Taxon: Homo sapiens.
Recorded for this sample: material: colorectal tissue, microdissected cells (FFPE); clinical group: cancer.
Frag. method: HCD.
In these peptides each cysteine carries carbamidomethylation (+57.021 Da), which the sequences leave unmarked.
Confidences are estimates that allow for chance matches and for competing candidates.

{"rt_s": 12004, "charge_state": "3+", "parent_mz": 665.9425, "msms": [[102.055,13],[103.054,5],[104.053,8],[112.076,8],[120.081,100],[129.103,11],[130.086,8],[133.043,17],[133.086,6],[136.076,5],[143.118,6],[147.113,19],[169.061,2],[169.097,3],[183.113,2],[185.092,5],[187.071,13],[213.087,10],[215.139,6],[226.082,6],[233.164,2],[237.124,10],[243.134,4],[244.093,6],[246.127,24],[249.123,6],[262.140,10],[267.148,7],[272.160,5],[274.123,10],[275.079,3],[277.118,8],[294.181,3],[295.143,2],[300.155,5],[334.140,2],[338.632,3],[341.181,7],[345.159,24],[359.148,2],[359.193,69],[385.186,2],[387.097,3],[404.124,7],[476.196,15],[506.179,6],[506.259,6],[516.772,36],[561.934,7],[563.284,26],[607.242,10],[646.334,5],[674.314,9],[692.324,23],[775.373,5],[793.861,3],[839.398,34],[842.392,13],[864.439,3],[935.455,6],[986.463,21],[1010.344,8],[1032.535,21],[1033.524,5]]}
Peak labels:
  102.055 immonium E
  104.053 immonium M
  120.081 immonium F
  129.103 y1-18
  130.086 y1-17
  133.043 a1
  147.113 y1
  169.061 internal EG-18
  185.092 internal PD-28
  187.071 internal EG
  213.087 internal PD
  226.082 internal NE-18
  244.093 internal NE
  246.127 a2
  249.123 internal EF-28
  262.140 y2
  267.148 internal FF-28
  274.123 b2
  275.079 internal CN
  277.118 internal EF
  295.143 internal FF
  334.140 internal FEG
  341.181 y3-18
  345.159 b3
  359.193 y3
  404.124 internal CNE
  476.196 b4
  506.259 y4
  563.284 y5
  607.242 b5
  674.314 y6-18
  692.324 y6
  839.398 y7
  986.463 y8
  1010.344 b8
Interpretation: CIAMMCNEFFEGFPDK 0.99
Formula: C87H126N20O26S4 | Calculated mass: 1994.8035 Da | Mass error: +1.1 ppm | Cleavages seen: 12 of 15 | Neutral mass: 1994.806 Da | Order not shown by the fragments: C1-I2, C6-E8